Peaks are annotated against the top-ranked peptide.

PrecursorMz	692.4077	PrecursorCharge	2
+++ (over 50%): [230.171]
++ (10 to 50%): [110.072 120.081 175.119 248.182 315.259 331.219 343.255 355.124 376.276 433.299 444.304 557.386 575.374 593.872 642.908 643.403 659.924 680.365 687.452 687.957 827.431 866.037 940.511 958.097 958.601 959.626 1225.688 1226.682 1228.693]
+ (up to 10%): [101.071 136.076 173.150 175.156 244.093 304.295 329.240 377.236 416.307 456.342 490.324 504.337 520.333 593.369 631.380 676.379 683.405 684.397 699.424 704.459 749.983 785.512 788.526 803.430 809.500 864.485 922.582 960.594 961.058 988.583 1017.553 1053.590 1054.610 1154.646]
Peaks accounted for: 120.081: F immonium | 230.171: intact tag | 331.219: b1 | 376.276: y1 | 416.307: a2 | 433.299: y2 | 444.304: b2 | 520.333: y3 | 557.386: b3 | 680.365: y4 | 683.405: precursor-H2O++ | 704.459: b4 | 827.431: y5 | 864.485: b5 | 940.511: y6 | 1053.590: y7
ID: (tmt)-TLIFC(cam)SGK(tmt)
Posterior probability: 99%
Also possible: none
PTMs: a TMT 6/10/11-plex tag on the N-terminus, carbamidomethylation on C5 and a TMT 6/10/11-plex tag on K8
Backbone bonds with an ion: 7 of 7
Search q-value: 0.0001
Protein: 2-oxoadipate dehydrogenase complex component E1 (Dhtkd1, Q4KLP0)
Location: 804-811
Taxon: Rattus norvegicus
Observed mass: 1382.801 Da

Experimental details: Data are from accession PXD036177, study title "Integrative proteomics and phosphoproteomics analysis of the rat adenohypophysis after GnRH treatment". Sampled organism(s): Rattus norvegicus. Conditions of this sample: material: adenohypophysis; multiplexed conditions: negative control and GnRH (gonadorelin) treated. Digestion was done with trypsin. Instrument used: Q Exactive HF. Fragmentation used: HCD.